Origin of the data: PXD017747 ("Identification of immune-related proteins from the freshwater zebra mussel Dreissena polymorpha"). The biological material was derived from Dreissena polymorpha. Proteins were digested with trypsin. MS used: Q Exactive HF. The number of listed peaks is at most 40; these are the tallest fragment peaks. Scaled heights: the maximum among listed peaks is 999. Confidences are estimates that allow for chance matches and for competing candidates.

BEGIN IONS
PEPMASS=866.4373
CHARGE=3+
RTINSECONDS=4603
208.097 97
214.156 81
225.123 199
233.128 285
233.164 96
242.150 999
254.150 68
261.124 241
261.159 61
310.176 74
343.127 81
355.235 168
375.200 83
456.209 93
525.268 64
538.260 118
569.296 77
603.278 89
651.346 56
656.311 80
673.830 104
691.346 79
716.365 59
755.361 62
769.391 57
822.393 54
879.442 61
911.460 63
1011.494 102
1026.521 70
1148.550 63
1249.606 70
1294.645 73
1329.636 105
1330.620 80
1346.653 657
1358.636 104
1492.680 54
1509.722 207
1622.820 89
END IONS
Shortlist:
  LQLFSDGTILYPTHNQIMNTYK, probability 99%
PTMs: none; Formula: C118H181N29O35S; Calculated monoisotopic mass: 2596.2996 Da; Precursor error: -3.7 ppm; Intensity explained: 73%; Bond coverage: 11 of 21; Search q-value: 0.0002; Source protein: Neurotransmitter-gated ion-channel ligand-binding domain-containing protein (DPMN_084152, A0A9D3YCL8); Neutral mass: 2596.290 Da; Order taken from the database: L1-Q2, F4-L10, N15-Q16, N19-T20, Y21-K22
Identified fragments: b2 at 242.15, y11 at 1346.65, internal YP-28 at 233.13, internal YP at 261.12, y12 at 1509.72, b2-17 at 225.12, b3 at 355.24, y11-17 at 1329.64, y11^2 at 673.83, y8 at 1011.49, internal LF-28 at 233.16, a2 at 214.16, y5 at 656.31, y2 at 310.18, y10 at 1249.61, y4 at 525.27, y9 at 1148.55, y12^2 at 755.36, internal LF at 261.16, y7-18 at 879.44, y6 at 769.39, y12-17 at 1492.68